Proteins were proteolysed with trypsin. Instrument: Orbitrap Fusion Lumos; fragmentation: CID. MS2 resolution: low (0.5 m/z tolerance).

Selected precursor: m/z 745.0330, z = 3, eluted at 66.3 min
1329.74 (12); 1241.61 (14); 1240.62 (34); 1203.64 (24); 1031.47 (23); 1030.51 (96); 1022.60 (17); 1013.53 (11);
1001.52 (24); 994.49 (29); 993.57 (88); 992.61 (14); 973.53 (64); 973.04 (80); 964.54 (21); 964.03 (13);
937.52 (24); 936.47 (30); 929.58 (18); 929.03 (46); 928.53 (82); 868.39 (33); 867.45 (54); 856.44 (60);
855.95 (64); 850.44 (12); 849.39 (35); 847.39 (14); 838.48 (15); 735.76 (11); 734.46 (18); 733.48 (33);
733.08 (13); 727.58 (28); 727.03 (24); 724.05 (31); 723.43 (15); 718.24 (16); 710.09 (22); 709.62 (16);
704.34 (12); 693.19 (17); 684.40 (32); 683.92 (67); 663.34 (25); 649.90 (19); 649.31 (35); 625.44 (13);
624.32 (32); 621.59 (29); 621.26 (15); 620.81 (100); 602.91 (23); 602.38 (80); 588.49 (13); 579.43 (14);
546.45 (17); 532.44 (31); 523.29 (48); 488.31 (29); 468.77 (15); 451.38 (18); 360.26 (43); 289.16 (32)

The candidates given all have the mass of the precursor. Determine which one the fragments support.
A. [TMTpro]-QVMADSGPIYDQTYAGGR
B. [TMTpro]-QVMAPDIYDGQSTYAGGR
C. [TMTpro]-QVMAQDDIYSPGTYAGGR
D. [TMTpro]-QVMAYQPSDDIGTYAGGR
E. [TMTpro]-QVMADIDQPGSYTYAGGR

Choice A, [TMTpro]-QVMADSGPIYDQTYAGGR. Matched b and y ions per candidate: 17 for A, 7 for B, 7 for C, 7 for D and 9 for E.

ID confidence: 99%
Interpreted peaks: 289.16 (y3), 360.26 (y4), 468.77 (b6++), 523.29 (y5), 532.44 (b2), 602.38 (b9++), 620.81 (y11++), 624.32 (y6), 625.44 (y6 M+1), 649.31 (y12++), 663.34 (b3), 683.92 (b10++), 693.19 (y13++), 849.39 (b5), 855.95 (b13++), 867.45 (y8), 868.39 (y8 M+1), 928.53 (b14-H2O++), 936.47 (b6), 964.03 (b15-H2O++), 973.04 (b15++), 992.61 (b16-H2O++), 993.57 (b7), 994.49 (b7 M+1), 1001.52 (b16++), 1030.51 (y9), 1031.47 (y9 M+1), 1203.64 (b9), 1240.62 (y11), 1241.61 (y11 M+1)